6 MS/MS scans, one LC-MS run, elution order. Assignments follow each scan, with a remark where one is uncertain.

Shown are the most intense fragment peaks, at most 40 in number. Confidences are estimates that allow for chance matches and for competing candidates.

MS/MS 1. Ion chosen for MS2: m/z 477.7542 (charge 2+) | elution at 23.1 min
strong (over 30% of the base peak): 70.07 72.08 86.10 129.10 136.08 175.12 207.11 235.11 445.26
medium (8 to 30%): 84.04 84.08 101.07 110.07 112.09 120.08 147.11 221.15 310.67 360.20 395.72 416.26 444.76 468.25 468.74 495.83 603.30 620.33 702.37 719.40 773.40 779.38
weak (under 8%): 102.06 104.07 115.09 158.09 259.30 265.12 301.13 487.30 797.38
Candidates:
1. YAVSMARR at M+1, fairly high, 95%
Chemical formula: C40H68N14O11S
Fragment matches:
- imm. V, 72.08
- imm. R-NH3, 112.09
- imm. Y, 136.08
- y1-NH3, 158.09
- y1, 175.12
- a2, 207.11
- b2, 235.11
- y5++, 310.67
- y6++, 360.20
- y7++, 395.72
- prec-H2O++, 468.25
- prec-NH3++, 468.74
- y5-NH3, 603.30
- y5, 620.33
- y6-NH3, 702.37
- y6, 719.40
- y7-NH3, 773.40
- b7, 779.38

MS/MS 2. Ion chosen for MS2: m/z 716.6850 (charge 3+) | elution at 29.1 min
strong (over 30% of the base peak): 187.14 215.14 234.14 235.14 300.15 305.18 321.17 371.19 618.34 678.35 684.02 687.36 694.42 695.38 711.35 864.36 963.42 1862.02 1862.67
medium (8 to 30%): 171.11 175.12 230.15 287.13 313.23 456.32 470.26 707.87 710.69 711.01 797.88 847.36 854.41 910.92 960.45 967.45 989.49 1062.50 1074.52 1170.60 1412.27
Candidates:
1. KTLLSESSSQSSKS[+79.9663]PSLSSK, medium, 75%
Fragment matches:
- b2, 230.15
- y2, 234.14
- y3, 321.17
- b4, 456.32
- y6, 618.34
- prec-H3PO4+++, 684.02
- y7-H3PO4, 687.36
- prec-H2O+++, 710.69
- prec-NH3+++, 711.01
- prec-NH3+++ isotope, 711.35
- y16-H3PO4++, 797.88
- y17-H3PO4++, 854.41
- prec++, 1074.52

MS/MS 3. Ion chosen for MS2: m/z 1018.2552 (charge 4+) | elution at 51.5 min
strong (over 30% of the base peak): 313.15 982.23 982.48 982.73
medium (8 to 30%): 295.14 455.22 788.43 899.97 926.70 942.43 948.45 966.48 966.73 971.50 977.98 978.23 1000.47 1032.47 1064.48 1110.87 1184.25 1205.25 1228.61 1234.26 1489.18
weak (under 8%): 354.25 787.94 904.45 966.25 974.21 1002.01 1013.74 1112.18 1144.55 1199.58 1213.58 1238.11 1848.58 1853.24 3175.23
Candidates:
1. AAPQSPSVPKKPGPPVLSSDPNMLSNEEAGHHFEQM[+15.9949]LK at M+2, low, 60%
Fragment matches:
- b5, 455.22
- y7, 948.45
- y36++++, 982.23
- y36++++ isotope, 982.48
- y36++++ 2nd isotope, 982.73
- y18-CH4SO++, 1032.47
- y18++, 1064.48
- y30+++, 1110.87
- y33+++, 1205.25
- y10, 1213.58
- y34+++, 1234.26
- y27++, 1489.18

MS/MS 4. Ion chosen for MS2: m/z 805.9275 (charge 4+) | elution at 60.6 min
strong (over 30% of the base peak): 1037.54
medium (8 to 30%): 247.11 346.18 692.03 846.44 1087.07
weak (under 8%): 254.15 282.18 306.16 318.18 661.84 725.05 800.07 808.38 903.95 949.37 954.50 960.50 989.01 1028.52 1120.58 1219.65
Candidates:
1. TN[+0.9840]TVKVPKPIKVLDAPGGGSVLVMEHMDMR, low, 40%
Fragment matches:
- y2, 306.16
- y15++, 808.38
- y7, 949.37

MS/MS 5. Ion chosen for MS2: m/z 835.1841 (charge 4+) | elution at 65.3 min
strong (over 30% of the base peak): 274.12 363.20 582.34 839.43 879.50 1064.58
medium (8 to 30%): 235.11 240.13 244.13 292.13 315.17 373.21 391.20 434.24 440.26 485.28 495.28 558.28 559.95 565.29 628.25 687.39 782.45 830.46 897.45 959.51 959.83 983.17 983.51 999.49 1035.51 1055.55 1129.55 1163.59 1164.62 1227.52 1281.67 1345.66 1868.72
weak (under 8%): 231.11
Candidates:
1. FSGVASVESSSGEAFHVGKTPIVGQPSIPGGPVR, fairly high, 90%
Chemical formula: C148H233N41O47
Mass error: -0.9 ppm
Fragment matches:
- b2, 235.11
- SGV internal, 244.13
- b3-H2O, 274.12
- b3, 292.13
- SGVA internal, 315.17
- a4, 363.20
- b4, 391.20
- y9++, 440.26
- y5, 485.28
- y10-H2O++, 495.28
- y6, 582.34
- y14++, 687.39
- y8, 782.45
- y9, 879.50
- y29+++, 959.51
- y30+++, 983.17
- y30+++ isotope, 983.51
- y11, 1064.58

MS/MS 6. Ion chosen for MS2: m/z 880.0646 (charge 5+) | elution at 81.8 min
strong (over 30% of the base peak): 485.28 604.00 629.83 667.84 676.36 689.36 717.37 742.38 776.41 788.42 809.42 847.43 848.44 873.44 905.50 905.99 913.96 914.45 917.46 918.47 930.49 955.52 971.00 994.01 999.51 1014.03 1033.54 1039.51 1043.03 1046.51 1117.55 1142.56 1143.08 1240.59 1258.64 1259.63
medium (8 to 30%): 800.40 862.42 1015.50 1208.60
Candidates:
1. SLRVPAHISLLHVEQEVAGDDTPALQSVLESDSVREDLLR at M+2, low, 55%
Fragment matches:
- y8-H2O++, 485.28
- b16+++, 604.00
- y18+++, 676.36
- y14-H2O++, 800.40
- y14++, 809.42
- y24+++, 862.42
- y15++, 873.44
- b16++, 905.50
- y18++, 1014.03
- b24-H2O++, 1259.63

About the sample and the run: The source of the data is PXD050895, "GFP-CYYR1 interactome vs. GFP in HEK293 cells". Sample species: Homo sapiens. The study asks which proteins interact with the previously uncharacterised protein CYYR1. HEK293 cells were transfected with GFP-CYYR1 or GFP alone, and lysates were purified on GFP-Trap resin and compared by label-free quantitative proteomics, with five biological replicates per condition. Recorded for this sample: strain: HEK293; material: cell lysate; extract: GFP-Trap affinity pull-down. The proteins underwent trypsin digestion. Instrument and fragmentation method: Q Exactive HF-X, HCD.